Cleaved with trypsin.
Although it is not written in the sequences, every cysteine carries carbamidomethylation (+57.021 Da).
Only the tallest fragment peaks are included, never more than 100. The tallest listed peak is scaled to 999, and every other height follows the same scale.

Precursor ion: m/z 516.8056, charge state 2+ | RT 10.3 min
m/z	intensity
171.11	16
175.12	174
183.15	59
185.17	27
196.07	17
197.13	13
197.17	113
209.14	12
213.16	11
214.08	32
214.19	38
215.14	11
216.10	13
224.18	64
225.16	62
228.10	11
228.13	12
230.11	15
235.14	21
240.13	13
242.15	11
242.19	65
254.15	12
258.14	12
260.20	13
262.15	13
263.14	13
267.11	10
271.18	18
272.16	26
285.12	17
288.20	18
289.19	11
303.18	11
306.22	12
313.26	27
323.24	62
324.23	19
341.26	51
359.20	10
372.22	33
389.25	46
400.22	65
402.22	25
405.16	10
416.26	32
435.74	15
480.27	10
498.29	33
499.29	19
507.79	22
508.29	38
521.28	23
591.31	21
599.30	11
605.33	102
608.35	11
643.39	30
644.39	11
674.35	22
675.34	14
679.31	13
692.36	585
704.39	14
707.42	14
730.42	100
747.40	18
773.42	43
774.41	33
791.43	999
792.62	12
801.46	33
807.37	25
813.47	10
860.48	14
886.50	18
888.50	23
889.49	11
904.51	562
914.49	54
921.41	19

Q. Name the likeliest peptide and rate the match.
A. KLVSSETLR (99%)

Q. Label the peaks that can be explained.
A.
175.12 → y1
185.17 → int(LV-CO)
197.13 → int(TL-H2O)
213.16 → int(LV)
214.19 → a2
215.14 → int(TL)
224.18 → b2-H2O
225.16 → b2-NH3
242.19 → b2
271.18 → y2-NH3
288.20 → y2
313.26 → a3
323.24 → b3-H2O
324.23 → b3-NH3
341.26 → b3
372.22 → y3-NH3
389.25 → y3
405.16 → int(SSET)
498.29 → b5-NH3
508.29 → parent-NH3²⁺
605.33 → y5
674.35 → y6-H2O
692.36 → y6
773.42 → y7-H2O
791.43 → y7
886.50 → y8-H2O
904.51 → y8